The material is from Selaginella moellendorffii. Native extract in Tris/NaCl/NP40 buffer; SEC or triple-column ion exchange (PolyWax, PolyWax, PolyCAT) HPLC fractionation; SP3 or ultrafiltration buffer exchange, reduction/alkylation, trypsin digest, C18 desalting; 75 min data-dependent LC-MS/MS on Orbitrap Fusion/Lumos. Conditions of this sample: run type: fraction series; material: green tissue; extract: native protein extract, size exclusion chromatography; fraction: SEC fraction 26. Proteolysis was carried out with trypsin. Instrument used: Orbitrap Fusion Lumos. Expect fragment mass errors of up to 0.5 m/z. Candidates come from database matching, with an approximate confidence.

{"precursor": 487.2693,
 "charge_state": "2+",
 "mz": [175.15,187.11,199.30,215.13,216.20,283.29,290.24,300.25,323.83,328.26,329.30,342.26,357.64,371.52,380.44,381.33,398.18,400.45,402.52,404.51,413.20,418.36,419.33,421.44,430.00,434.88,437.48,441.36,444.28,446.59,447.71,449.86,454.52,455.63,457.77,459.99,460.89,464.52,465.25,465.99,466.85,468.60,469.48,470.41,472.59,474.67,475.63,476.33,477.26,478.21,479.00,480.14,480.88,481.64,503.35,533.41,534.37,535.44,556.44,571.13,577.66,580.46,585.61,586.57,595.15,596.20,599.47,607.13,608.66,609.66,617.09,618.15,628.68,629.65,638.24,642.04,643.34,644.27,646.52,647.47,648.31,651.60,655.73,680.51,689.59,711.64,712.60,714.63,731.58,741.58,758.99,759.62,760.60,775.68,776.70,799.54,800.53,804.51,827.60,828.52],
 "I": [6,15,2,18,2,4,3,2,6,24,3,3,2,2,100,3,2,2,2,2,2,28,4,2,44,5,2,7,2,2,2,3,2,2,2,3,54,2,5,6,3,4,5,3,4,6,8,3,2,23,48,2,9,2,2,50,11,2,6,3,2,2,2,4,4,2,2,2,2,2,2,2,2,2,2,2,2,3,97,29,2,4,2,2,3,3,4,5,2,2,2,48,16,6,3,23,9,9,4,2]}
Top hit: DVILDKDR, probability 99%
Matched intensity: 63%
Bonds covered: 7 of 7
Observed mass: 972.524 Da
Fragment annotation: 380.44 -> y6^2+, 646.52 -> y5, 533.41 -> y4, 759.62 -> y6, 430.00 -> y7^2+, 647.47 -> y5 M+1, 418.36 -> y3, 328.26 -> b3, 799.54 -> b7, 478.21 -> parent-H2O^2+, 215.13 -> b2, 760.60 -> y6 M+1, 187.11 -> a2, 534.37 -> y4 M+1, 800.53 -> b7 M+1, 441.36 -> b4, 175.15 -> y1, 556.44 -> b5, 419.33 -> y3 M+1, 290.24 -> y2